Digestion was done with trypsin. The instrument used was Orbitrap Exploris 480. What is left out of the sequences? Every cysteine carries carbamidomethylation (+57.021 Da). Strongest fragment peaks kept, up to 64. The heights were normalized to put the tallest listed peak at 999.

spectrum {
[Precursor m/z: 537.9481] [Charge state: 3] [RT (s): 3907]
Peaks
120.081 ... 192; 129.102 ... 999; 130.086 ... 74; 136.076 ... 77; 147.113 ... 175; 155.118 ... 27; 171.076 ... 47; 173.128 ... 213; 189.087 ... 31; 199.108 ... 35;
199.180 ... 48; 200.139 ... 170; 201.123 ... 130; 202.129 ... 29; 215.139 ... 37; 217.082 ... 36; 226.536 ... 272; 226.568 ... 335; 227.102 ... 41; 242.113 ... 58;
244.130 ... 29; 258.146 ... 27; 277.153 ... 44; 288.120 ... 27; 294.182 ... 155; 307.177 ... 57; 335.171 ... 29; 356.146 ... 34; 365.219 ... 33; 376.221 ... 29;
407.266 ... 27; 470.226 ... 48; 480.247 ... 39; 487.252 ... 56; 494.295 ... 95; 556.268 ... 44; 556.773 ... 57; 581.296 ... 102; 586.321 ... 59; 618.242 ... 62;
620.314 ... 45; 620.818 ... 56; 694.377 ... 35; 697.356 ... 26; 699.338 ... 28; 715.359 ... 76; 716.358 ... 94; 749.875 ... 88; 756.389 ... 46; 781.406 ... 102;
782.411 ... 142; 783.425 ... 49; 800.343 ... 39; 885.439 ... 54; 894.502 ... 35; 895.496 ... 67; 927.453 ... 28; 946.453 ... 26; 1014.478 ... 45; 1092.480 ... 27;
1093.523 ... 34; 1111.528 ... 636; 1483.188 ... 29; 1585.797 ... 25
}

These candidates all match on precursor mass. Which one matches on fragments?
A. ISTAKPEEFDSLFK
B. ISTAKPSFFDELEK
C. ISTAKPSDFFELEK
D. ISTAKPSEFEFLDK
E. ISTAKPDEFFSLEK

A
b and y ions matched: 12 for A, 8 for B, 8 for C, 8 for D and 7 for E.

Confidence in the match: firm
Peak annotations: y1-H2O at 129.102 | y9 at 1111.528 | a2 at 173.128 | Imm-F at 120.081 | y1 at 147.113 | y2 at 294.182 | b2 at 201.123 | y4 at 494.295 | y13^2+ at 749.875 | y1-NH3 at 130.086 | internal PEEFD at 618.242 | y9^2+ 13C at 556.773 | y10^2+ 13C at 620.818 | y7 at 885.439 | y6 at 756.389 | y10^2+ at 620.314 | y8 at 1014.478 | y2-NH3 at 277.153 | y9^2+ at 556.268 | internal PEE at 356.146 | y9-H2O at 1093.523 | b2 13C at 202.129 | y3 at 407.266 | y12-H2O^2+ at 697.356
Likely co-fragmented peptide: KETQVEISLTDAFK (3+, m/z 536.95): b2 at 258.146 | y3 at 365.219 | y4 at 480.247 | b4 at 487.252 | y5 at 581.296 | b5 at 586.321 | y6 at 694.377 | b6 at 715.359 | y7 at 781.406